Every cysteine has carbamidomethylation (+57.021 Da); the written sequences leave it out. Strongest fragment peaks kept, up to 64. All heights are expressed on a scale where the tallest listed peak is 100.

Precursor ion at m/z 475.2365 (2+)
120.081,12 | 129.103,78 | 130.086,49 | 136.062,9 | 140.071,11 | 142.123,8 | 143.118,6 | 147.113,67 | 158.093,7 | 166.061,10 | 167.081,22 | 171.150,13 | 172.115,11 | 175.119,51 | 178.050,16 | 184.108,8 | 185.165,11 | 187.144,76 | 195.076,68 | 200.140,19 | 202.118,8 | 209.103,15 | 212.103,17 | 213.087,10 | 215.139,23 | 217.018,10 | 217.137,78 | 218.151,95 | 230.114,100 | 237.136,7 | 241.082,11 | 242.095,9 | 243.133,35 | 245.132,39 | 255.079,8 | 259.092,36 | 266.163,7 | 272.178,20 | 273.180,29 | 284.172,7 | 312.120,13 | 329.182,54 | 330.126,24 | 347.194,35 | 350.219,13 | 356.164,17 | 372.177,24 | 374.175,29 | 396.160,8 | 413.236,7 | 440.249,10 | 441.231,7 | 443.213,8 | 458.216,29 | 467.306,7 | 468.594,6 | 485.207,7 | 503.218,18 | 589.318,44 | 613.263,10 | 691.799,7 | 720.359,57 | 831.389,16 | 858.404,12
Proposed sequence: TQMIEEAK (99%)
Molecular formula: C39H68N10O15S; Calculated monoisotopic mass: 948.4586 Da; Bonds covered: 5 of 7; Protein match: ATP synthase subunit b (atpF, B4F0E3); Location: 84-91
Assignments:
147.113  y1
218.151  y2
347.194  y3
589.318  y5
720.359  y6
230.114  b2
129.103  y1-H2O
130.086  y1-NH3
200.140  y2-H2O
329.182  y3-H2O
831.389  y7-NH3
212.103  b2-H2O
213.087  b2-NH3
202.118  a2
356.164  int MIE-H2O
372.177  int IEE
374.175  int MIE
443.213  int IEEA
503.218  int MIEE

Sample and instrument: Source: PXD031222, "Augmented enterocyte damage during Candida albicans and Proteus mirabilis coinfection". Species listed for the study: Candida albicans and Proteus mirabilis HI4320. Sample conditions: strain: HI4320; medium: KBM cell culture medium; treatment: none (unconditioned medium); time: 5 h. Digestion of the proteins employed trypsin. MS instrument: Q Exactive HF.